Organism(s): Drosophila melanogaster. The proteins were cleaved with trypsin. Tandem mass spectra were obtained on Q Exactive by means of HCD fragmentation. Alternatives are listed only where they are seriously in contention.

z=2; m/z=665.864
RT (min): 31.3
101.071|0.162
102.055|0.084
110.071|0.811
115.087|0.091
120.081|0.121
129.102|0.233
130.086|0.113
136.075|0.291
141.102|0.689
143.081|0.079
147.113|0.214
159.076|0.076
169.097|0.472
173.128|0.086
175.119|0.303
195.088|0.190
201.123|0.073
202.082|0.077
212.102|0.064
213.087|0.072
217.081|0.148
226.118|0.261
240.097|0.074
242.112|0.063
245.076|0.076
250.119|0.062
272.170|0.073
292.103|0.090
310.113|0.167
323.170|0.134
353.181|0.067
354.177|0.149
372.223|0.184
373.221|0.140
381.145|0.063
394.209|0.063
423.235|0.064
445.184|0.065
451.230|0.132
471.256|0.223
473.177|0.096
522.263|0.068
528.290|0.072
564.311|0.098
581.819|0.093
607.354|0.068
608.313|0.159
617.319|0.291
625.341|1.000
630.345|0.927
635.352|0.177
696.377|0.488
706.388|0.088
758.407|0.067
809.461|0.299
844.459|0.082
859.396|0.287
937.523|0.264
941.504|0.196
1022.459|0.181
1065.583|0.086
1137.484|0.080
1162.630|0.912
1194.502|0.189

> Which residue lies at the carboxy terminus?
Arginine, written R.

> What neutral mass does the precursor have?
Multiplying (m/z − 1.00728) by 2 gives a neutral mass of 1329.713 Da.

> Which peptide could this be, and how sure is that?
APPQQLAPPQQR
Assignment confidence: near certain

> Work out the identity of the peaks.
y5 625.341
y11++ 630.345
y10 1162.630
a2 141.102
y6 696.377
b2 169.097
y1 175.119
y7 809.461
y8 937.523
int PQ 226.118
b6 635.352
imm. Q 101.071
y5-NH3 608.313
int PQQ 354.177
int PPQ 323.170
int PPQQ 451.230
int PPQQL 564.311
y10++ 581.819
b7 706.388
y9 1065.583
y4 528.290
a6 607.354
b5 522.263
b4 394.209

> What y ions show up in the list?
y1, y4, y5, y6, y7, y8, y9, y10 and y11.